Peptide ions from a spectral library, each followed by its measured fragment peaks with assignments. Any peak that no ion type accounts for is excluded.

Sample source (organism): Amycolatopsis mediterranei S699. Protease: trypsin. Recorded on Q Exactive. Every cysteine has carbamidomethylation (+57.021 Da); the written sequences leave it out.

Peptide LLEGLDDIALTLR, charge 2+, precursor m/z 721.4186
175.119	15	y1
199.180	100	a2
227.174	48	b2
573.370	27	y5
686.445	24	y6
801.480	18	y7
916.511	78	y8
1029.604	20	y9
1086.604	76	y10
1215.647	56	y11
Estimated confidence: 0.99